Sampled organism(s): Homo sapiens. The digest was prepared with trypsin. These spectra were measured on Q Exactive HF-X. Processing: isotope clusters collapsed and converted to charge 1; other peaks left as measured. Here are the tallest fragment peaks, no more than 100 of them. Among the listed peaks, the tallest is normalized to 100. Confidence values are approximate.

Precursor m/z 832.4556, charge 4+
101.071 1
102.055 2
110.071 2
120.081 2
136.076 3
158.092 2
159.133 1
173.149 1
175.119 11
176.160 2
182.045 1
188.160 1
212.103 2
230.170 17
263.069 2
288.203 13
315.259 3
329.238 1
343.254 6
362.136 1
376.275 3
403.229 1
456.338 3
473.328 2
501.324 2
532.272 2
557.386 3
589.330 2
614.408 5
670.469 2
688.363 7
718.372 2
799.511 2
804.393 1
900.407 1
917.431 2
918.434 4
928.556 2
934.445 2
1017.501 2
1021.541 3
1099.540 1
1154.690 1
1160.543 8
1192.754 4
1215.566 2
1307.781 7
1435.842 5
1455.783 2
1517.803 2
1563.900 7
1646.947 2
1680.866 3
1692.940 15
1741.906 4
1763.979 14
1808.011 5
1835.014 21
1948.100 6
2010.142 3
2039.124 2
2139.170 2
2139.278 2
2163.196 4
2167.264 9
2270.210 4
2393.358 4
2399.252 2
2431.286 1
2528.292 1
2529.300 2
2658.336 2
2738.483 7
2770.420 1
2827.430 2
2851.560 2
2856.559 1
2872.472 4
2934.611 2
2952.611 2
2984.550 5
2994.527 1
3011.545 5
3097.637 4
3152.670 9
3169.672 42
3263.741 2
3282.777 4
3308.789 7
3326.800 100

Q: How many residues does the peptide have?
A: Its length is 22 residues.

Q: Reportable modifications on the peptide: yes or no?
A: Modified: yes (a TMT 6/10/11-plex tag on the N-terminus, a TMT 6/10/11-plex tag on K10 and a TMT 6/10/11-plex tag on K12).

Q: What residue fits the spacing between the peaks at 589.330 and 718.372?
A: Measured gap 129.042 versus residue mass 129.043: a match to glutamate (E).

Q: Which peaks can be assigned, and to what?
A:
3326.800	precursor
230.170	whole tag
175.119	y1
3152.670	b21
2167.264	b12
1160.543	y10
2738.483	b17
343.254	b1
2984.550	y21
2270.210	y15
2393.358	b14
136.076	immonium Y
1680.866	y12
456.338	b2
315.259	a1
557.386	b3
2399.252	y16
2851.560	b18
102.055	immonium E
799.511	b5
2529.300	y17 M+1
1646.947	b10
934.445	y8
589.330	y5
2139.278	a12
1517.803	y11
2139.170	y14
2952.611	b19
670.469	b4
158.092	y1-NH3
718.372	y6
928.556	b6
2934.611	b19-H2O
2770.420	y19
2528.292	y17
362.136	int(EMT)

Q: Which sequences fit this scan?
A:
#1 [+229.1629]-LITLEEEMTK[+229.1629]YK[+229.1629]PESEELTAER (prob. 99%)